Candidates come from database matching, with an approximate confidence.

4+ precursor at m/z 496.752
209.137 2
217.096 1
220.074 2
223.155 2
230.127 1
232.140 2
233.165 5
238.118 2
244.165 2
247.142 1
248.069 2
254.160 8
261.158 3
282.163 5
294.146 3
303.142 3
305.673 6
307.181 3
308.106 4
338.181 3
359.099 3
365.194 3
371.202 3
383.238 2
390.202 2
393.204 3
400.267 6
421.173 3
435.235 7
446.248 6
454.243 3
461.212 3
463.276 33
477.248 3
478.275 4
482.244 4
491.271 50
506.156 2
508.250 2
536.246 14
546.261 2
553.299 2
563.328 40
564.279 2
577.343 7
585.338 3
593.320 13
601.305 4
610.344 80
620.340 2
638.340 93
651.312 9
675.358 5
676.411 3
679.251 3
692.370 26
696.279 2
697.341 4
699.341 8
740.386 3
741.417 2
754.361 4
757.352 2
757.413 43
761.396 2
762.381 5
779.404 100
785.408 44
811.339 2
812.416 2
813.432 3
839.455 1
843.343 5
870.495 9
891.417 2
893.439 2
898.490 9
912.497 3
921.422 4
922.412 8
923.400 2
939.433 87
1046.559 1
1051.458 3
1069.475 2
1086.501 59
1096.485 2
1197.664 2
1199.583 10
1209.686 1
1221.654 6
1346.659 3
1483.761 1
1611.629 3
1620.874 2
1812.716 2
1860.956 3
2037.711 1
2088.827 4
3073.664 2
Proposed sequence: RPPS[Dehydrated]AFFLFC[Carbamidomethyl]SEYRPK
Certainty: 0.85
Molecular formula: C94H134N24O22S | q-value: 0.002 | Protein match: High mobility group protein B1 (Hmgb1, P63158) | Measured neutral mass: 1982.979 Da | Order not shown by the fragments: R1-P2, P3-A5, P15-K16
Labelled peaks: 220.07 [int. C[Carbamidomethyl]S-CO], 233.17 [int. FL-CO], 238.12 [int. PS[Dehydrated]A], 244.17 [y2], 248.07 [int. C[Carbamidomethyl]S], 254.16 [b2], 261.16 [int. FL], 308.11 [int. FC[Carbamidomethyl]], 383.24 [y3-NH3], 390.20 [y6²⁺], 393.20 [b7²⁺], 400.27 [y3], 461.21 [y7-H2O²⁺], 463.28 [a5], 491.27 [b5], 536.25 [int. SEYR], 546.26 [int. EYRP], 563.33 [y4], 610.34 [a6], 638.34 [b6], 692.37 [y5], 757.41 [a7], 761.40 [y6-H2O], 762.38 [y6-NH3], 779.40 [y6], 785.41 [b7], 870.50 [a8], 898.49 [b8], 921.42 [y7-H2O], 922.41 [y7-NH3], 939.43 [y7], 1069.48 [y8-NH3], 1086.50 [y8], 1199.58 [y9], 1346.66 [y10]

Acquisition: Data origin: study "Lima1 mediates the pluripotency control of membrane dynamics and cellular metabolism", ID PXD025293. This one is from Mus musculus. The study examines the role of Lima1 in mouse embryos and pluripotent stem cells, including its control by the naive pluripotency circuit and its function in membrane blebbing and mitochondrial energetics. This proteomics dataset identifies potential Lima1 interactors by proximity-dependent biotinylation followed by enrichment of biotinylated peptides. Proximity-biotinylated lysates (1 mg) digested with LysC/trypsin; biotinylated peptides enriched with anti-biotin antibody beads; C18 Stage tips; nanoElute C18 90 min gradient; timsTOF Pro positive mode PASEF. Conditions of this sample: treatment: proximity-dependent biotinylation of Lima1 interactors; extract: anti-biotin antibody enrichment of biotinylated peptides. Cleavage enzyme: trypsin. The peptides were measured on timsTOF Pro. Fragments with a clear isotope pattern were recalculated as singly charged ions.